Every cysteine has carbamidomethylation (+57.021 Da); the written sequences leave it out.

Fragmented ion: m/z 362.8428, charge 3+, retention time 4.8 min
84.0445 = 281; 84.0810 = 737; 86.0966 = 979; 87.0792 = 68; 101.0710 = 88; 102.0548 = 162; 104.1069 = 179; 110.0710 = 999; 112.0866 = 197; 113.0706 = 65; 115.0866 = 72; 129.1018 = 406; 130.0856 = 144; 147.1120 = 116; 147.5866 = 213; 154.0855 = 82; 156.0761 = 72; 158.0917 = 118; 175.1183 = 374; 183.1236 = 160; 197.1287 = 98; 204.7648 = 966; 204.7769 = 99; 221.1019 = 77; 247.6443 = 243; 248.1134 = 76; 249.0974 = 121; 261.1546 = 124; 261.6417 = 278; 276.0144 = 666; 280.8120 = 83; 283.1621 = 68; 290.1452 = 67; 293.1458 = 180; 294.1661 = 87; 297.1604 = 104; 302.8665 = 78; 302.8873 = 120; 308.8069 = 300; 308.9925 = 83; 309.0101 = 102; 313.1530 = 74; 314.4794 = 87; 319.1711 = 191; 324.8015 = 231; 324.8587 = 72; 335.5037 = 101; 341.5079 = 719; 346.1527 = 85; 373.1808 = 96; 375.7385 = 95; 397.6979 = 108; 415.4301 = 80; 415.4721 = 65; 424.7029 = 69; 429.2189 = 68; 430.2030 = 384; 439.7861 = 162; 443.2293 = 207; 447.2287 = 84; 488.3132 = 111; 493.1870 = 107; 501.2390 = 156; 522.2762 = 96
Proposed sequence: HRVEAGM(+15.99)DR
Chance of being right: 95%
Alternatives: none close
Mods: oxidation on M7
Calculated monoisotopic mass: 1085.5036 Da
Precursor error: +2.7 ppm
Intensity explained: 33%
Bond coverage: 5 of 8
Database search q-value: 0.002
From protein: Afadin (Afdn, Q9QZQ1)
Location: 1290-1298
Organism: Mus musculus
Residues whose order the peaks leave open: H1-R2, V3-E4, G6-M7
Interpreted peaks:
175.1183  y1
290.1452  y2
294.1661  b2
147.5866  b2^2
522.2762  b4
261.6417  b4^2
297.1604  b5^2
158.0917  y1-NH3
373.1808  y3-CH4SO
430.2030  y4-CH4SO
501.2390  y5-CH4SO
341.5079  precursor-CH4SO^3
84.0445  imm E-H2O
102.0548  imm E
110.0710  imm H
112.0866  imm R-NH3

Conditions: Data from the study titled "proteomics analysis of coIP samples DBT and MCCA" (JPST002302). The biological source of the sample is Mus musculus. Digest: trypsin. Run on Q Exactive, fragmented with HCD.